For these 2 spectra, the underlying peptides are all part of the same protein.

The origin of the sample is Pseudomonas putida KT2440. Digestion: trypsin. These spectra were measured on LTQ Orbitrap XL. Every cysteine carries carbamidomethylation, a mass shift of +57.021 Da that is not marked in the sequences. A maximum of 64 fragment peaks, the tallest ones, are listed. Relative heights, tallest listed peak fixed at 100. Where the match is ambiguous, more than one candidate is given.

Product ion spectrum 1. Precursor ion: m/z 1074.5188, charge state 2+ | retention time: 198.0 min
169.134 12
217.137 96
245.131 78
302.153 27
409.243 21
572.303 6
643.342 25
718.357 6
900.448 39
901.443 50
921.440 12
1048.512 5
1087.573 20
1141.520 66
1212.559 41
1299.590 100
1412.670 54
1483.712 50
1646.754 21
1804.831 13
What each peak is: y3 +YVK (409.243), y4 +Y (572.303), y5 +A (643.342), y7 +YD (921.440), y9 +GY (1141.520), y10 +A (1212.559), y11 +S (1299.590), y12 +L (1412.670), y13 +A (1483.712), y14 +Y (1646.754), y16 +GT (1804.831), b2 +IM (245.131), b7-18 (718.357), a2 (217.137)
Proposed peptide: IMVGTYALSAGYYDAYYVK
Chance of being right: 99%
Alternatives: nothing close

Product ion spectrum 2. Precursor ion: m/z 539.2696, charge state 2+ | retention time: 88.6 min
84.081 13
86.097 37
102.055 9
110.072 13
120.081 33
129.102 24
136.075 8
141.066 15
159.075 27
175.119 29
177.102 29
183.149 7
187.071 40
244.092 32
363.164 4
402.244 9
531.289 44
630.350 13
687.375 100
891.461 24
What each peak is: y1 +R (175.119), y3 +VQ (402.244), y4 +E (531.289), y5 +V (630.350), y6 +G (687.375), y8 +GF (891.461), b2 +GE (187.071), b3 +G (244.092), a2 (159.075), immonium E (102.055), immonium F (120.081)
Proposed peptide: GEGFGVEVQR
Chance of being right: 99%
Alternatives: nothing close

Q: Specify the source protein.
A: Glutamyl-tRNA(Gln) amidotransferase subunit A (gatA, Q88PB9).

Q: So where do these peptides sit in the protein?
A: GEGFGVEVQR (345-354), IMVGTYALSAGYYDAYYVK (356-374).

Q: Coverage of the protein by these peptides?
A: The protein has 483 residues and they cover 29 of them (6%).